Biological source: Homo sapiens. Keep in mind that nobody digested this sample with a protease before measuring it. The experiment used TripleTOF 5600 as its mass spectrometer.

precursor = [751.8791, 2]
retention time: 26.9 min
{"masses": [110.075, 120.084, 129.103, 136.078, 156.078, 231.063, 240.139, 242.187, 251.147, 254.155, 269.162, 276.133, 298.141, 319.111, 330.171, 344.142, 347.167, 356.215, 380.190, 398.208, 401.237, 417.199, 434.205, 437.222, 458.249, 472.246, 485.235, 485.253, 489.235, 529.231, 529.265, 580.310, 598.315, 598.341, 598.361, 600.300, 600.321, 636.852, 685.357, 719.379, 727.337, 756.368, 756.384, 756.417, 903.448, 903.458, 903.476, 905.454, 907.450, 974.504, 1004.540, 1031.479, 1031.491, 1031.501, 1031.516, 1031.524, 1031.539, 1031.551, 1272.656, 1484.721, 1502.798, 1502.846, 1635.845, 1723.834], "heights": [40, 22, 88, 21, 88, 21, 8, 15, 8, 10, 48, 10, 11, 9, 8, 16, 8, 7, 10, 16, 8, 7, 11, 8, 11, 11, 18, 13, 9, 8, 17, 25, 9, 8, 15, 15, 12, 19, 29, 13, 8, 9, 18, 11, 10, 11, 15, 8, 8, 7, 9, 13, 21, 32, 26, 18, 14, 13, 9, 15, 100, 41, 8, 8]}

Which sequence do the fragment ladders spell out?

A neutral mass of 1501.744 Da follows from the precursor at m/z 751.8791 with charge 2+.

y series (read from the C-terminus; start 19.018, water plus a proton):
y1 156.078: +137.060 = H
y2 269.162: +113.084 = L/I
y3 398.208: +129.046 = E
y4 485.235: +87.027 = S
y5 598.315: +113.080 = L/I
y6 685.357: +87.042 = S
y7 756.384: +71.027 = A
y8 903.458: +147.074 = F
y9 974.504: +71.046 = A
y10 1031.516: +57.012 = G
Remaining mass between the last y ion and MH+: 471.23 = a gap of unknown composition

b series from the N-terminal end, starting value H+ (1.007):
b2 231.063: +230.056 = tentatively D + D
b3 344.142: +113.079 = L/I
b4 472.246: +128.104 = K
b5 529.265: +57.019 = G
b6 600.300: +71.035 = A
b 905.454: +305.154 = a gap of unknown composition

These singly charged ions give only part of the sequence: <gap 230.056>LKGAFASLSELH. Leu and Ile weigh the same, so both are written L.

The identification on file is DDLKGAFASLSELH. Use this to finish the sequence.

DD weighs 230.054, for the gap of 230.056.
Its calculated mass is 1501.741 Da, and the precursor gives 1501.744.

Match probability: 99%
Identified fragments:
ion	m/z
y(1)	156.078
b(2)	231.063
y(2)	269.162
internal GAF	276.133
b(3)	344.142
y(3)-H2O	380.190
y(3)	398.208
internal SLSE	417.199
b(4)	472.246
y(4)	485.235
b(5)	529.265
y(11)²⁺	580.310
y(5)	598.315
b(6)	600.300
y(12)²⁺	636.852
y(6)	685.357
y(7)	756.384
y(8)	903.458
b(9)	905.454
y(9)	974.504
y(10)	1031.516